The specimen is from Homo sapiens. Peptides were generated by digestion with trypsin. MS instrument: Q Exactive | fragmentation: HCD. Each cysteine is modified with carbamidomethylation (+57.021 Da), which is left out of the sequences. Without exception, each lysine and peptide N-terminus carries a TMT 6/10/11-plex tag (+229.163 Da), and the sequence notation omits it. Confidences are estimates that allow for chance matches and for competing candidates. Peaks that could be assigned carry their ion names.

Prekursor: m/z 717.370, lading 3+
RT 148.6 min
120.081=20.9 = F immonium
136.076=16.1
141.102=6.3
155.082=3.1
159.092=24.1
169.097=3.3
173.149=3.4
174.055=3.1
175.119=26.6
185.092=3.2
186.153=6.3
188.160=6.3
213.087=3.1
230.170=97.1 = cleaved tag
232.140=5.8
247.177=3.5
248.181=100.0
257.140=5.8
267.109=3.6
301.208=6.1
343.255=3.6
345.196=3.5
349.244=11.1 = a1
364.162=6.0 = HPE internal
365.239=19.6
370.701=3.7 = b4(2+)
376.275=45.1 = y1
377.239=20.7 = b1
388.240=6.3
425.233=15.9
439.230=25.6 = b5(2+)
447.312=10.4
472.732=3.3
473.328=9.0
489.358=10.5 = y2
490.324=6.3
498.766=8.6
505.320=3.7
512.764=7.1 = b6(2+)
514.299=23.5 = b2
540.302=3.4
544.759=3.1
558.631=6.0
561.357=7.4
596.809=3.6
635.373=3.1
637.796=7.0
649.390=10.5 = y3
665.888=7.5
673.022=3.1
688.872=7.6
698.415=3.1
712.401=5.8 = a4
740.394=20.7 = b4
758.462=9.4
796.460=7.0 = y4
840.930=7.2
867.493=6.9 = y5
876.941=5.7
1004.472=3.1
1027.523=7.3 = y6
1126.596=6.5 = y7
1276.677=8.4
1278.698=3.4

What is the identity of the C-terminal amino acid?
Lysine, written K.

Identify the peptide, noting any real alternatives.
{"FHPEHFVCAFCLK": "90%"}